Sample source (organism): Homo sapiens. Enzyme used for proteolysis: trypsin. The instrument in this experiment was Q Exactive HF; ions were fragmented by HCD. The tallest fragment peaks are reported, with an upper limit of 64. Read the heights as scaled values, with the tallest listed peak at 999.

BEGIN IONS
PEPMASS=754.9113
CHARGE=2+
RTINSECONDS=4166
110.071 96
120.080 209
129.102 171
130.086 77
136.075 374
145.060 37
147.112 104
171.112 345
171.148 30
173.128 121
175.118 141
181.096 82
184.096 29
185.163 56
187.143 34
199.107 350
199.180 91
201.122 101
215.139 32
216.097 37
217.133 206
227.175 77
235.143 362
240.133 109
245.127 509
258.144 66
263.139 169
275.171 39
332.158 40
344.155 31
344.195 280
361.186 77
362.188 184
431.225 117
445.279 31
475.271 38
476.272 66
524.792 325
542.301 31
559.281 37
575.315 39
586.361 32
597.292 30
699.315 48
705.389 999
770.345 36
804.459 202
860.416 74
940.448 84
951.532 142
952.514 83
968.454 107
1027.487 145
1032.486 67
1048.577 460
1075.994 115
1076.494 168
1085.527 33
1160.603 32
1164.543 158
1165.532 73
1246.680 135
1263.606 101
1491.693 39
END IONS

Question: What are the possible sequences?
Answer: YVPTPFVPYAVQK (0.99)

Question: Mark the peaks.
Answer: y6+ at 705.389; b2-H2O+ at 245.127; y9+ at 1048.577; Y immonium at 136.075; a2+ at 235.143; int PT at 199.107; int AV at 171.112; y9++ at 524.792; int PFV at 344.195; F immonium at 120.080; y7+ at 804.459; y1-H2O+ at 129.102; b2+ at 263.139; y8+ at 951.532; y11+ at 1246.680; int VPYA at 431.225; y1+ at 147.112; int PT-H2O at 181.096; y1-NH3+ at 130.086; y8++ at 476.272; y2-NH3+ at 258.144; int PYA at 332.158; y10++ at 575.315; y2+ at 275.171; y4+ at 445.279

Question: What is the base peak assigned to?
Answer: m/z 705.389 represents y6+, namely the last 6 residues (PYAVQK), charge 1+.